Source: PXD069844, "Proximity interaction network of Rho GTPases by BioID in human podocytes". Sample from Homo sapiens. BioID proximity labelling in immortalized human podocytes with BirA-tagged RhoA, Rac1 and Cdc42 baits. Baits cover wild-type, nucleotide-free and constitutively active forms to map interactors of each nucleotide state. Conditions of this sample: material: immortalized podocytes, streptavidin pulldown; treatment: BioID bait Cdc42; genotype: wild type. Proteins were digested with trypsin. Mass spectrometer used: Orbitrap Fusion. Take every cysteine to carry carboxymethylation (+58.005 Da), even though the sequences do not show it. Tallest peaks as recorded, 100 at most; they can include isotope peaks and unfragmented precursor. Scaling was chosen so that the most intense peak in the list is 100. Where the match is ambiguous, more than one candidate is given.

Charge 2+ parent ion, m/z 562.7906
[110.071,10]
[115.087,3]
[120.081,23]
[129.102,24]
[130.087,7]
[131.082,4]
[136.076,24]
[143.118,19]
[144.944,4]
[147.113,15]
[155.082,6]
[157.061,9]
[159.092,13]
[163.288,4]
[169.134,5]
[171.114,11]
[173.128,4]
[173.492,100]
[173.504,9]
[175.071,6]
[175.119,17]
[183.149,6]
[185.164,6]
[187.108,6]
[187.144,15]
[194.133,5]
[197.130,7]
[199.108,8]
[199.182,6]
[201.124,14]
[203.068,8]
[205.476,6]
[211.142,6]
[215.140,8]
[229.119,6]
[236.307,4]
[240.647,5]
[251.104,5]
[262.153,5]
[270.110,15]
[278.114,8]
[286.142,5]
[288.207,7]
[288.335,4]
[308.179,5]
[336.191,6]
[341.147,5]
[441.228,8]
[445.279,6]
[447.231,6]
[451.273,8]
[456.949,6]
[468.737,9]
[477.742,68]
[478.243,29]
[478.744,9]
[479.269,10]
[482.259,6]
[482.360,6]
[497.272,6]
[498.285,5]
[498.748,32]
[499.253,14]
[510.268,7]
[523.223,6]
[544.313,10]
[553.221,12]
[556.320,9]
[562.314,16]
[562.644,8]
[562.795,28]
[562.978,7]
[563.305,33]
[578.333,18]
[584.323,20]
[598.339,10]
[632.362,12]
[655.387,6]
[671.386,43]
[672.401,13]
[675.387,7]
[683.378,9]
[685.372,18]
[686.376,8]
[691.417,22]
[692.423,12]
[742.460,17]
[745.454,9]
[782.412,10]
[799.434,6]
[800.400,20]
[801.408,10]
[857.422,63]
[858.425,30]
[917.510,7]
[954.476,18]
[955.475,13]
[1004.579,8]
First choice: GLPGDSFYIR, probability 99%
Modifications: none | Molecular formula: C52H77N13O15 | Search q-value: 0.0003 | Order taken from the database: G1-L2
Matched peaks:
m/z 120.081: imm F
m/z 136.076: imm Y
m/z 143.118: a2
m/z 171.114: b2
m/z 175.119: y1
m/z 270.110: int. PGD
m/z 288.207: y2
m/z 451.273: y3
m/z 468.737: y8-H2O²⁺
m/z 477.742: y8²⁺
m/z 478.243: y8²⁺+i
m/z 478.744: y8²⁺+2i
m/z 562.795: prec²⁺
m/z 598.339: y4
m/z 685.372: y5
m/z 686.376: y5+i
m/z 800.400: y6
m/z 801.408: y6+i
m/z 857.422: y7
m/z 858.425: y7+i
m/z 954.476: y8
m/z 955.475: y8+i